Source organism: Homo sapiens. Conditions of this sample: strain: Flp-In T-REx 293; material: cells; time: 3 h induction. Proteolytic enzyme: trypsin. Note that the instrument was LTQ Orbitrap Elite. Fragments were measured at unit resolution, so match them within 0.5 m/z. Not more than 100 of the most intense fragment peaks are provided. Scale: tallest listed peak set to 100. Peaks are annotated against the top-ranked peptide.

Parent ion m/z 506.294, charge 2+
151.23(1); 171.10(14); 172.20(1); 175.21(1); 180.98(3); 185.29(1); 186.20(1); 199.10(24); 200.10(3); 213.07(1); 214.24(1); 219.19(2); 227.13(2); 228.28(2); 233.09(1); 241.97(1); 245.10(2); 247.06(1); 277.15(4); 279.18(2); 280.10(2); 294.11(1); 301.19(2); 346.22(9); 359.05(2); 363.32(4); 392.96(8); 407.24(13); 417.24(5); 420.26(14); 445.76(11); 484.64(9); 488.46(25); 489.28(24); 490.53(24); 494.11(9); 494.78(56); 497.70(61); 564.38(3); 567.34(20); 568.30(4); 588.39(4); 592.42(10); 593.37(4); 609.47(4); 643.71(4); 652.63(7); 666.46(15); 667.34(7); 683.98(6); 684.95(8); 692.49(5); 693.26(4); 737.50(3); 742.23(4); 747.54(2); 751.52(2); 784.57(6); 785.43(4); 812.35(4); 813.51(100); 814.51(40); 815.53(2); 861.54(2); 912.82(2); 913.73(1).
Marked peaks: {"151.23": "y1", "171.10": "a2", "199.10": "b2", "346.22": "b3", "363.32": "y3", "407.24": "y7++", "420.26": "y4", "497.70": "precursor-H2O++", "564.38": "a5", "567.34": "y5", "568.30": "y5 iso1", "592.42": "b5", "593.37": "b5 iso1", "666.46": "y6", "667.34": "y6 iso1", "813.51": "y7", "814.51": "y7 iso1", "861.54": "b8"}
Putative peptide: VVFVFGPDK(+4) (confident, 99%)
Modified residues: a SILAC label on K9
Chemical formula: C50H70[2H]4N10O12
Monoisotopic mass: 1010.5739 Da
Bond coverage: 6 of 8
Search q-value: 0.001
Neutral mass: 1010.573 Da